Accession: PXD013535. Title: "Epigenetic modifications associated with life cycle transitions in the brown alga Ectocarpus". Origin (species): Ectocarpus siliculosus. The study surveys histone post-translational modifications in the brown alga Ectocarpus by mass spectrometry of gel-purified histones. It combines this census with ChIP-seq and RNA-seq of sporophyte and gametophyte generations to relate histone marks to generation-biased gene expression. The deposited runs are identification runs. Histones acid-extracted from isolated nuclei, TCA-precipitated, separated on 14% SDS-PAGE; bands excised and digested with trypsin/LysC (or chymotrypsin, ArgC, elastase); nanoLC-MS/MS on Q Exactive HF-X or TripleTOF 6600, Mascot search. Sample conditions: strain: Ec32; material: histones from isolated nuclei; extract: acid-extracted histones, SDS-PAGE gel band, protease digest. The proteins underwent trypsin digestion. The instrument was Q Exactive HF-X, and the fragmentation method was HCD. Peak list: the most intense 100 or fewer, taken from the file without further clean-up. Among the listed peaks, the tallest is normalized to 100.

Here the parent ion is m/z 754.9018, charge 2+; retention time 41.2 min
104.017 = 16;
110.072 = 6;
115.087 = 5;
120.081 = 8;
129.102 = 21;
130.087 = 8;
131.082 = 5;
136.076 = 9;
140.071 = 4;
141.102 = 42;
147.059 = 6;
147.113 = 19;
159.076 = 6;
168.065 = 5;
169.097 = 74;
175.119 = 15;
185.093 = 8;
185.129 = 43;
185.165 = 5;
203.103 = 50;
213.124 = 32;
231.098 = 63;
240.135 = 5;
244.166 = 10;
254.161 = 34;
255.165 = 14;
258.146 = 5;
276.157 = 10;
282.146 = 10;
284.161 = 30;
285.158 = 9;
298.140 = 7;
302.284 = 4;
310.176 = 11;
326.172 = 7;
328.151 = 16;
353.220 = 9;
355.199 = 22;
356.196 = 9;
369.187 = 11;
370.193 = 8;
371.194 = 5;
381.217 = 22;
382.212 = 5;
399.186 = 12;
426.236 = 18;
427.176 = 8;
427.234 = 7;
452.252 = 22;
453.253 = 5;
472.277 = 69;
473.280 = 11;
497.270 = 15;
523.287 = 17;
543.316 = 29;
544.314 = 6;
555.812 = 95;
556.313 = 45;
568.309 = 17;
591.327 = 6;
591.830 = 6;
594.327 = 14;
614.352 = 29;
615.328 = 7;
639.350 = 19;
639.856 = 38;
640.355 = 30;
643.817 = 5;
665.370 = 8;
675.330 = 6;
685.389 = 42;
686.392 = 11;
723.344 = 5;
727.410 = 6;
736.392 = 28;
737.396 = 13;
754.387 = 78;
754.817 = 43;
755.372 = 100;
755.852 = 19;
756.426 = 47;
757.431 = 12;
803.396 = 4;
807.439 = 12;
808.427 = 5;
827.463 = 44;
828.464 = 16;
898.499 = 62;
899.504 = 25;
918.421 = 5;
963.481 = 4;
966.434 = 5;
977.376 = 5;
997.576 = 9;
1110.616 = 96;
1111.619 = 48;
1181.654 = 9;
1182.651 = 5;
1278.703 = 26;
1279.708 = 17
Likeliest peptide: TEPAP[+15.9949]VAAAAAAPVEK, 90%
Mods: oxidation on P5 | Formula: C66H109N17O23 | Precursor error: +0.5 ppm | Cleavages seen: 12 of 15 | From protein: Uncharacterized protein (Esi_0311_0009, D7FWQ9) | Residues: 164-179 | Residues the ladder does not order: T1-E2, P13-V14
Ion assignments: {"129.102": "y1-H2O", "130.087": "y1-NH3", "141.102": "int. PA-CO", "147.113": "y1", "169.097": "int. PA", "185.093": "int. AP[+15.9949]", "185.129": "int. P[+15.9949]V-CO", "203.103": "a2", "213.124": "int. P[+15.9949]V", "231.098": "b2", "240.135": "int. AAP", "258.146": "y2-H2O", "276.157": "y2", "282.146": "int. PAP[+15.9949]", "284.161": "int. AP[+15.9949]V", "285.158": "int. AAAA", "298.140": "int. EPA", "326.172": "int. PVE", "328.151": "b3", "355.199": "int. AP[+15.9949]VA", "371.194": "a4", "399.186": "b4", "426.236": "int. P[+15.9949]VAAA", "452.252": "int. PAP[+15.9949]VA", "453.253": "int. PAP[+15.9949]VA iso1", "472.277": "y4", "473.280": "y4 iso1", "497.270": "int. P[+15.9949]VAAAA", "523.287": "int. PAP[+15.9949]VAA", "543.316": "y5", "555.812": "y12²⁺", "556.313": "y12²⁺ iso1", "591.327": "y13²⁺", "591.830": "y13²⁺ iso1", "614.352": "y6", "639.856": "y14²⁺", "640.355": "y14²⁺ iso1", "685.389": "y7", "686.392": "y7 iso1", "827.463": "y9", "828.464": "y9 iso1", "898.499": "y10", "899.504": "y10 iso1", "997.576": "y11", "1110.616": "y12", "1111.619": "y12 iso1", "1181.654": "y13", "1182.651": "y13 iso1", "1278.703": "y14", "1279.708": "y14 iso1"}